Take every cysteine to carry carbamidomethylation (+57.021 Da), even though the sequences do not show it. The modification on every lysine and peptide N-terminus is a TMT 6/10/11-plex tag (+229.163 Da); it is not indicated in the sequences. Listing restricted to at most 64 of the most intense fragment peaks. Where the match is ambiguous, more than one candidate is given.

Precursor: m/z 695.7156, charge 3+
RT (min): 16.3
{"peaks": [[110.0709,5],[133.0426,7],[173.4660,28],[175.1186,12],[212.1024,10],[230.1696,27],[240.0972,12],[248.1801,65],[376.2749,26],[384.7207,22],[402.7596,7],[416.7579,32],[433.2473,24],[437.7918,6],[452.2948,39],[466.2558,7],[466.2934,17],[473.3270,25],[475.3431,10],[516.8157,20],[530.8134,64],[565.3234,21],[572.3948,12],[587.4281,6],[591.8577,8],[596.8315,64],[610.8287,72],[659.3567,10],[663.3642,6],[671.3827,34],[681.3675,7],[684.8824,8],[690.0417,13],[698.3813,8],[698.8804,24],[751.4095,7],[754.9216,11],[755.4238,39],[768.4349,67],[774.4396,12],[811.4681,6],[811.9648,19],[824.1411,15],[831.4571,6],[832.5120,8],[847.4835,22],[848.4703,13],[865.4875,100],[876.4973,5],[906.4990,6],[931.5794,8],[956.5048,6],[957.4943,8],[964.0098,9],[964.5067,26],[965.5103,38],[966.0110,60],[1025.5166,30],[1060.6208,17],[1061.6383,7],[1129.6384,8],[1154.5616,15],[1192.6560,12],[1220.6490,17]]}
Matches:
1) KMNVECPPPLTNAR, probability 0.99
Modifications: only the fixed ones | Elemental formula: C84[13C]8H155N23[15N]2O25S2 | Calculated monoisotopic mass: 2084.1276 Da | Precursor error: -1.3 ppm | Intensity explained: 49% | From protein: Probable lysine--tRNA ligase, cytoplasmic (CTHT_0044380, G0S934) | Position in protein: 446-459 | Order taken from the database: M2-N3, P9-A13
Labelled peaks: y1+ (175.12); y6+ (671.38); y7+ (768.43); y7++ (384.72); y8+ (865.49); y8++ (433.25); y9+ (1025.52); y10+ (1154.56); b1+ (587.43); b3+ (832.51); b3++ (416.76); b4+ (931.58); b4++ (466.29); b5+ (1060.62); b5++ (530.81); b6+ (1220.65); b6++ (610.83); b7++ (659.36); y7-NH3+ (751.41); y8-H2O+ (847.48); b8-H2O++ (698.88); a6+ (1192.66); precursor-NH3+++ (690.04); immonium C(cam) (133.04); intact tag (230.17)

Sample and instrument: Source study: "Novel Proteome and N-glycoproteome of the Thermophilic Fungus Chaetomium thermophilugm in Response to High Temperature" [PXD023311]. organism=Thermochaetoides thermophila. The sample: strain: CGMCC 3.17990; material: mycelium; medium: CCM medium; time: 3 days growth; temperature: 30, 50 and 55 °C mixed in one TMT set; fraction: 18. The proteins underwent trypsin digestion. For these measurements the instrument was Q Exactive Plus and fragmentation was done by HCD.